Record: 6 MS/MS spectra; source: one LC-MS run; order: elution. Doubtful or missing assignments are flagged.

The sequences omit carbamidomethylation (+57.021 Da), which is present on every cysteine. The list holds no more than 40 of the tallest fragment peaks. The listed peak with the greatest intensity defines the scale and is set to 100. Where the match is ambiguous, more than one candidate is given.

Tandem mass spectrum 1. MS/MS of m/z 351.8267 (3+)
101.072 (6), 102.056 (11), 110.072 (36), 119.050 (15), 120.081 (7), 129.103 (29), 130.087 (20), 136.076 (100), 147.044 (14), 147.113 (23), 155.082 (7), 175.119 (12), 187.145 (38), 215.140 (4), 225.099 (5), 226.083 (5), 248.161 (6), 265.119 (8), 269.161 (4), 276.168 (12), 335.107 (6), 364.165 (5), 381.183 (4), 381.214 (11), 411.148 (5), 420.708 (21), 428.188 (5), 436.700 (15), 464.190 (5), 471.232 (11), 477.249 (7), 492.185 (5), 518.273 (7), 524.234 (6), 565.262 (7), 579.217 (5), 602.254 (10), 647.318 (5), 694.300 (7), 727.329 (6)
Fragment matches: y_1 at 147.11 | y_3 at 381.21 | y_4 at 518.27 | y_5 at 647.32 | y_6²⁺ at 381.18 | y_1-H2O at 129.10 | y_1-NH3 at 130.09 | y_7-H2O²⁺ at 436.70 | a_2 at 265.12 | int. HS at 225.10 | imm. E at 102.06 | imm. H at 110.07 | imm. F at 120.08 | imm. Y at 136.08
Best hit: YENEHSFK
Estimated confidence: 0.99
Competing matches: none in contention
Monoisotopic mass: 1052.4563 Da
Taxon: Homo sapiens

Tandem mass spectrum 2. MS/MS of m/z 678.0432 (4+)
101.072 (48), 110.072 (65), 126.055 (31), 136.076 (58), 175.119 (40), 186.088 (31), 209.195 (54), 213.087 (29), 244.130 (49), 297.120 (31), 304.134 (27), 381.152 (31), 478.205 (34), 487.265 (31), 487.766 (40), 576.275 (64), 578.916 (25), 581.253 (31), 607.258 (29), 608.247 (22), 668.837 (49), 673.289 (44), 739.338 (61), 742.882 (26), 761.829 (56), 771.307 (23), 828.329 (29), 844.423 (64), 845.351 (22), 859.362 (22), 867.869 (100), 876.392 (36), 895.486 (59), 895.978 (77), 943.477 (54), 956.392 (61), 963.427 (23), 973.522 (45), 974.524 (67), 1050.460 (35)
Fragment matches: y_1 at 175.12 | y_5 at 576.28 | y_6 at 739.34 | y_7 at 876.39 | y_8 at 963.43 | y_9 at 1050.46 | b_2 at 186.09 | b_8 at 845.35 | b_12²⁺ at 673.29 | y_7-NH3 at 859.36 | y_10-NH3²⁺ at 581.25 | b_3-NH3 at 297.12 | b_6-H2O at 607.26 | b_6-NH3 at 608.25 | b_6-H2O²⁺ at 304.13 | b_7-NH3 at 771.31 | b_8-NH3 at 828.33 | b_9-NH3 at 956.39 | b_9-H2O²⁺ at 478.21 | a_1 at 101.07 | imm. H at 110.07 | imm. Y at 136.08
Best hit: QGQSSHYGQTDRQ[Deamidated]GQSSHYGQTDR
Estimated confidence: 0.25
Competing matches: QGQSSHYGQTDRQGQSSHYGQTDR with an M+1 precursor (confidence 0.20); QGQSSHYGQTDRQGQ[Deamidated]SSHYGQTDR (confidence 0.20); QGQSSHYGQ[Deamidated]TDRQGQSSHYGQTDR (confidence 0.20)
Taxon: Homo sapiens

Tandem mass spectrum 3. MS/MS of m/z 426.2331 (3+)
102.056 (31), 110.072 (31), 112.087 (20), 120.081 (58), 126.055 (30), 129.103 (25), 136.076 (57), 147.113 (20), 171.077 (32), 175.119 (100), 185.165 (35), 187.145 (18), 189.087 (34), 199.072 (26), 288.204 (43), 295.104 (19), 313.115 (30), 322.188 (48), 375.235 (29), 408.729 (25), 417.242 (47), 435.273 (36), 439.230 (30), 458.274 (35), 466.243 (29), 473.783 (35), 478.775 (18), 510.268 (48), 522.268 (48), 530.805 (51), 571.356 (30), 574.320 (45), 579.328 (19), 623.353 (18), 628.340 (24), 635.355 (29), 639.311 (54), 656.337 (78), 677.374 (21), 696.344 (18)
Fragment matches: y_1 at 175.12 | y_2 at 288.20 | y_3 at 435.27 | y_5 at 677.37 | y_6²⁺ at 417.24 | y_7²⁺ at 473.78 | y_8²⁺ at 530.81 | y_9²⁺ at 574.32 | y_6-NH3²⁺ at 408.73 | b_2-H2O at 199.07 | b_3-H2O at 313.12 | b_6-H2O at 696.34 | a_1 at 102.06 | a_2 at 189.09 | imm. R-NH3 at 112.09 | imm. F at 120.08
Best hit: ESNLRNQFIR
Estimated confidence: 0.99
Competing matches: none in contention
Monoisotopic mass: 1275.6684 Da
Taxon: Homo sapiens

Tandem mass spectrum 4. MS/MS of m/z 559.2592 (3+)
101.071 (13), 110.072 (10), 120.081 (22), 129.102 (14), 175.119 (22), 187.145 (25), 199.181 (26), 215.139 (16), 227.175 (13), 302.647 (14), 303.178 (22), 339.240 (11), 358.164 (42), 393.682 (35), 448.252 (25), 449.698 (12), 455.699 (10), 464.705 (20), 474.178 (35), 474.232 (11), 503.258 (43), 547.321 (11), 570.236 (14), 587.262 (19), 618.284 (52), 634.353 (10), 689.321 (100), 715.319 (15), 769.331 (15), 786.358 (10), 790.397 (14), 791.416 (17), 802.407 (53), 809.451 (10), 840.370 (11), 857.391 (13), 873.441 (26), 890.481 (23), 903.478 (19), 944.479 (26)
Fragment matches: y_1 at 175.12 | y_2 at 303.18 | y_4 at 503.26 | y_5 at 618.28 | y_6 at 689.32 | y_7 at 802.41 | y_8 at 873.44 | y_9 at 944.48 | imm. Q at 101.07
Best hit: [Carbamyl]-Q[Deamidated]CASLQAAIADAEQR
Estimated confidence: 0.50
Competing matches: [Carbamyl]-QCASLQ[Deamidated]AAIADAEQR (confidence 0.30); [Carbamyl]-QCASLQAAIADAEQR with an M+1 precursor (confidence 0.10)
Taxon: Homo sapiens

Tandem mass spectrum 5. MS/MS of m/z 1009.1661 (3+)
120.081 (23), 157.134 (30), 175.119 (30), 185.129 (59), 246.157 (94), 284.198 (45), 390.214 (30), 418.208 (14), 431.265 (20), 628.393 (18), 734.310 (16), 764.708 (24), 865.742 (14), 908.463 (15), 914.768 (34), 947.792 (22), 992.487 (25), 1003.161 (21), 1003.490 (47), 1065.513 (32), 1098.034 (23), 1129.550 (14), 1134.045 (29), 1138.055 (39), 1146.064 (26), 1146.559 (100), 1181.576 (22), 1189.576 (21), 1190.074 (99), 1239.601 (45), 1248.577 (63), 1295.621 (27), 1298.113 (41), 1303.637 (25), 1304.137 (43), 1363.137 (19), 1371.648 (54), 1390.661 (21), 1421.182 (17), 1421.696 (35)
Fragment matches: y_1 at 175.12 | y_2 at 246.16 | y_7 at 908.46 | y_20²⁺ at 1065.51 | y_21²⁺ at 1134.05 | y_23²⁺ at 1248.58 | y_24²⁺ at 1298.11 | y_25²⁺ at 1371.65 | y_25³⁺ at 914.77 | y_26²⁺ at 1421.18 | y_26³⁺ at 947.79 | b_2 at 185.13 | b_3 at 284.20 | b_4 at 431.27 | b_26²⁺ at 1390.66 | y_25-NH3²⁺ at 1363.14 | a_2 at 157.13 | prec-H2O³⁺ at 1003.16 | prec-NH3³⁺ at 1003.49 | imm. F at 120.08 | y_26²⁺+i at 1421.70
Best hit: ALVFVDNHDNQ[Deamidated]RGHGAGGASILTFWDAR
Estimated confidence: 0.60
Competing matches: ALVFVDNHDN[Deamidated]QRGHGAGGASILTFWDAR (confidence 0.30)
These differ only in where the modification sits.

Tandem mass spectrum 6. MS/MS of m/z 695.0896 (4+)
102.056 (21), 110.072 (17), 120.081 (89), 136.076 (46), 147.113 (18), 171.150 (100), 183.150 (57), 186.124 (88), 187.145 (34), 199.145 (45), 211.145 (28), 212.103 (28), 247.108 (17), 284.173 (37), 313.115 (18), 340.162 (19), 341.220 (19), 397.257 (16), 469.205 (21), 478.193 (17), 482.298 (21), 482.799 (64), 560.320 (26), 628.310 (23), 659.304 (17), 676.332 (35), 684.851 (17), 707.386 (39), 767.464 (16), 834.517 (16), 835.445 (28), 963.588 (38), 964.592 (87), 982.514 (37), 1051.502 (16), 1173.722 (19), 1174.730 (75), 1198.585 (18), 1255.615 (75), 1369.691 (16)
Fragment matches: y_1 at 147.11 | y_2 at 284.17 | y_3 at 397.26 | y_4 at 560.32 | y_5 at 707.39 | y_6 at 835.45 | y_7 at 982.51 | y_9 at 1198.59 | y_10 at 1255.62 | y_10²⁺ at 628.31 | y_11²⁺ at 684.85 | b_2 at 199.15 | b_6 at 676.33 | b_6-NH3 at 659.30 | a_2 at 171.15 | int. PN at 212.10 | int. PNQ at 340.16 | int. PNQE at 469.21 | int. ESNF at 478.19 | imm. E at 102.06 | imm. H at 110.07 | imm. F at 120.08 | imm. Y at 136.08
Best hit: VVESNFPNQEYTLGSEFQFYLHK with an M+1 precursor
Estimated confidence: 0.80
Competing matches: VVESNFPN[Deamidated]QEYTLGSEFQFYLHK (confidence 0.05); something unlisted (confidence 0.15)
Deamidation and a 13C precursor both add about 1 Da.
Taxon: Homo sapiens

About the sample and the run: The sample originates from Homo sapiens. The sample: material: stimulated saliva; extract: LysC and trypsin digest; method: nano-LC C18 reversed phase, Q Exactive HF, top12 DDA HCD. Digestion was done with trypsin. For these spectra the fragmentation method was HCD.